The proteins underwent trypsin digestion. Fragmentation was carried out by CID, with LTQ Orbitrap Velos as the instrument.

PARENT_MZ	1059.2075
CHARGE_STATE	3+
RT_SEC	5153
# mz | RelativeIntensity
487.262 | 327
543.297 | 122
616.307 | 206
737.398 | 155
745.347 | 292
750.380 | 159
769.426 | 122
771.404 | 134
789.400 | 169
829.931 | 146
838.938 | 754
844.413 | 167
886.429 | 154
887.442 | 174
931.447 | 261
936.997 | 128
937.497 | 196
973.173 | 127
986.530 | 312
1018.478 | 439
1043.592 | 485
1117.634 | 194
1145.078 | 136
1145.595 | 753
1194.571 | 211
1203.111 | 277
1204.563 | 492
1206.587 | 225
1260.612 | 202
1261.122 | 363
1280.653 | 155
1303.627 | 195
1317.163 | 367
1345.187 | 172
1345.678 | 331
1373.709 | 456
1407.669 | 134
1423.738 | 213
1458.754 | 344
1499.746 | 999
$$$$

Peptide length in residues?
The peptide is 28 residues long.

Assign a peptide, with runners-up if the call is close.
MQAVILDDPLEHSKVPVVWSSVEEPQSR, 0.99

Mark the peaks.
y4 at 487.262, b5 at 543.297, y5 at 616.307, y6 at 745.347, y13^2+ at 750.380, b7 at 771.404, b14^2+ at 789.400, b15-18^2+ at 829.931, b15^2+ at 838.938, y7 at 844.413, b8 at 886.429, y8 at 931.447, b17^2+ at 936.997, b17^2+ iso1 at 937.497, b18^2+ at 986.530, y9 at 1018.478, y20^2+ at 1145.595, y21^2+ at 1203.111, y10 at 1204.563, y22^2+ at 1260.612, y22^2+ iso1 at 1261.122, b23^2+ at 1280.653, y11 at 1303.627, y23^2+ at 1317.163, b24^2+ at 1345.187, b24^2+ iso1 at 1345.678, y24^2+ at 1373.709, y26^2+ at 1458.754, y13 at 1499.746

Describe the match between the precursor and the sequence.
The deviation from the calculated m/z of 1059.2079 is -0.4 ppm.

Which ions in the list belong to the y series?
y4, y5, y6, y7, y8, y9, y10, y11, y13, y20, y21, y22, y23, y24 and y26.

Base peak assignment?
m/z: 1499.746 | Ion: y13 | Description: the last 13 residues (PVVWSSVEEPQSR), charge 1+